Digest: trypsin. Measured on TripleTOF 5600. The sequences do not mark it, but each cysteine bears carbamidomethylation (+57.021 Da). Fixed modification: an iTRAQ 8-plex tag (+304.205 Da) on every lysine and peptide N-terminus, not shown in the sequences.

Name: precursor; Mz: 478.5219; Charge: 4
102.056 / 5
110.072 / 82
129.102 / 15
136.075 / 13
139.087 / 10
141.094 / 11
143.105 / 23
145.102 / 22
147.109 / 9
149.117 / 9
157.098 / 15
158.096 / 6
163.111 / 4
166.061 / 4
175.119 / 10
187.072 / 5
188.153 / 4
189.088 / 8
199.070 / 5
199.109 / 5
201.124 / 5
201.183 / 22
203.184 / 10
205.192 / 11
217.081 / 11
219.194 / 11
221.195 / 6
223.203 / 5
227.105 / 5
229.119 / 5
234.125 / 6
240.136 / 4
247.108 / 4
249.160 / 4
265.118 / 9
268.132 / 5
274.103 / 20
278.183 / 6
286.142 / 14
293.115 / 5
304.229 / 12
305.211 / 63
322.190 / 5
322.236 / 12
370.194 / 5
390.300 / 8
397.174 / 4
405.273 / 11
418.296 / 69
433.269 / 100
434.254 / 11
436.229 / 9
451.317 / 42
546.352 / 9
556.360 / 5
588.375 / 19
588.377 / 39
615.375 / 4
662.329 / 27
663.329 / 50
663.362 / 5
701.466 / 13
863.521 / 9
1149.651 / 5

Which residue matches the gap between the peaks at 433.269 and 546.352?
Gap: 113.083 | Match: leucine or isoleucine (L/I) | Residue mass: 113.084

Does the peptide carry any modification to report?
No modification to report.

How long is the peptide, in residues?
It has 11 residues.

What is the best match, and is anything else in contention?
#1 QISEGVEYIHK (confident)

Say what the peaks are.
* 451.32 = y1
* 588.38 = y2
* 701.47 = y3
* 1149.65 = y7
* 433.27 = b1
* 546.35 = b2
* 615.38 = b3-18
* 405.27 = a1
* 274.10 = int(SEG)
* 102.06 = imm E
* 110.07 = imm H
* 136.08 = imm Y
* 305.21 = cleaved tag

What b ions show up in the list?
b1 and b2.

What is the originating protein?
Myosin light chain kinase, smooth muscle (MYLK, A0ABI7XV90), residues 1720 to 1730.